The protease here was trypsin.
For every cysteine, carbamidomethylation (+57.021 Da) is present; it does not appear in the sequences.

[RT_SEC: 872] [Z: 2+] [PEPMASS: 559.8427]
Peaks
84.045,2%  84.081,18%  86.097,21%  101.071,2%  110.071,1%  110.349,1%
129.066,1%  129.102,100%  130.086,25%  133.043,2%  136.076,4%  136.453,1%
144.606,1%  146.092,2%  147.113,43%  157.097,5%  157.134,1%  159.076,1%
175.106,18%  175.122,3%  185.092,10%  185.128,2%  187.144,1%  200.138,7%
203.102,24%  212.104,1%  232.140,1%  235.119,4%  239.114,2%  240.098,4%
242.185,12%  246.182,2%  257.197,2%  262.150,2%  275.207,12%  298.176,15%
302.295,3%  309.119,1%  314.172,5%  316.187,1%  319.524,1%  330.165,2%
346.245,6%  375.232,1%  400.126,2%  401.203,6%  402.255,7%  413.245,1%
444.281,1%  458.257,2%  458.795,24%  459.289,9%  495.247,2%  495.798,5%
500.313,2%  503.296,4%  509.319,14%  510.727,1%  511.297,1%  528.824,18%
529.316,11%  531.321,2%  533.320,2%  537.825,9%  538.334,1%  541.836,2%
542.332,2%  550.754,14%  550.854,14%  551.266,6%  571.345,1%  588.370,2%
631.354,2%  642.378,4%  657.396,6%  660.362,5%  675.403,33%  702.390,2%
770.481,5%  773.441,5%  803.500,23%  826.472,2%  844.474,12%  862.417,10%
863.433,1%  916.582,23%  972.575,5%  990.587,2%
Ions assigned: immonium E-H2O (84.045), immonium K-NH3 (84.081), immonium L/I (86.097), y1-H2O (129.102), y1-NH3 (130.086), y1 (147.113), int(LA-CO) (157.134), a2 (175.106), b2-H2O (185.092), int(LA) (185.128), int(AK) (200.138), b2 (203.102), int(LK) (242.185), y2-H2O (257.197), y2 (275.207), b3-H2O (298.176), int(ELA) (314.172), b3 (316.187), int(SEL) (330.165), y3 (346.245), int(SELA) (401.203), y7 2+ (402.255), b4 (444.281), y8 2+ (458.795), y9-H2O 2+ (500.313), y9 2+ (509.319), b5 (531.321), y5-NH3 (571.345), y5 (588.370), y6-H2O (657.396), b6 (660.362), y6 (675.403), b7 (773.441), y7 (803.500), b8-H2O (826.472), b8 (844.474), y8 (916.582), b9 (972.575)
Sequence: TTLKSELAKK
Probability: 0.99
Calculated monoisotopic mass: 1117.6707 Da
Error: +0.2 ppm
Intensity explained: 74%
Measured neutral mass: 1117.671 Da
Order not fixed by the main ion series: none